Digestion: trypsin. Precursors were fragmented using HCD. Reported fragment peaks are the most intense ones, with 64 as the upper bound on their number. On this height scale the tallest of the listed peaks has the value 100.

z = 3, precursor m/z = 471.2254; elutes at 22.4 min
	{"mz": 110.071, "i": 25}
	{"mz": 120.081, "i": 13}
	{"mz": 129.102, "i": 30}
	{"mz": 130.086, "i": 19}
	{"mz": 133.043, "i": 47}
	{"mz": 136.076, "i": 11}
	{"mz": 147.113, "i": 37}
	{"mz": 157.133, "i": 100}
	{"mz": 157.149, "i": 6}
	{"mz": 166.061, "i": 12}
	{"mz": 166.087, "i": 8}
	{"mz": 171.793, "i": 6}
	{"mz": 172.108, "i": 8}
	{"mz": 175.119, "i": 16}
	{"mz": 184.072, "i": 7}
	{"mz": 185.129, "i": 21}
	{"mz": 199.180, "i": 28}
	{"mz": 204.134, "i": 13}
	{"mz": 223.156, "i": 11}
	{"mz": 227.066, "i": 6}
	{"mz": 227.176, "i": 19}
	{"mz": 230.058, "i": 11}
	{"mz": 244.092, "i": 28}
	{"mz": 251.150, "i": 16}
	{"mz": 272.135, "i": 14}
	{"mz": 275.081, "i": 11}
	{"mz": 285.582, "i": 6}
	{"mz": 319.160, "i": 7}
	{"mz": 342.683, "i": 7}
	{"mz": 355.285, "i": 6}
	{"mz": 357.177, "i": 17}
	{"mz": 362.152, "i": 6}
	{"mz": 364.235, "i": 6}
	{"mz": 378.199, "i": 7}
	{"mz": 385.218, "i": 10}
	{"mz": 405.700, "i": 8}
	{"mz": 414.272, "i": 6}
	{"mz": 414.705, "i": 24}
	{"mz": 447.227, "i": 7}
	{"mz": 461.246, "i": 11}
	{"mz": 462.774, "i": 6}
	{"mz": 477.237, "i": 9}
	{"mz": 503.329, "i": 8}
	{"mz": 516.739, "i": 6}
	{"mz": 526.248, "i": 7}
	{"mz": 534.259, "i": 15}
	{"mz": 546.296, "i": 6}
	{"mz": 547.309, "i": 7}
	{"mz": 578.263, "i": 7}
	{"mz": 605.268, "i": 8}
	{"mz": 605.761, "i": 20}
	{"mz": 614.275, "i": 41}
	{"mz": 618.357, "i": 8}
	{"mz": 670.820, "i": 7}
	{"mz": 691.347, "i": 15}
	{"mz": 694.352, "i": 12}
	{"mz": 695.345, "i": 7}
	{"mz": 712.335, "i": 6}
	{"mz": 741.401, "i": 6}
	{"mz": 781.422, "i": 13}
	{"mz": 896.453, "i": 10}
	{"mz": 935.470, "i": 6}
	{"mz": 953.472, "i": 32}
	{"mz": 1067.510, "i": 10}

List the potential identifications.
1. ALC[Carbamidomethyl]NGDYDRTVK [secure]

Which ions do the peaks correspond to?
129.102 y1-H2O, 130.086 y1-NH3, 133.043 imm C(cam), 136.076 imm Y, 147.113 y1, 157.133 a2, 185.129 b2, 272.135 internal DR, 275.081 internal C[Carbamidomethyl]N, 477.237 y8²⁺, 503.329 y4, 534.259 y9²⁺, 605.268 y10-H2O²⁺, 605.761 y10-NH3²⁺, 614.275 y10²⁺, 618.357 y5, 670.820 y11²⁺, 781.422 y6, 896.453 y7, 953.472 y8, 1067.510 y9

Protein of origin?
Copine-9 (CPNE9, Q8IYJ1, Homo sapiens), residues 209 to 220; it is shared, with other genes numbering 1.

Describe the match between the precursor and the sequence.
That is an error of -1.3 ppm, since the calculated m/z is 471.2260.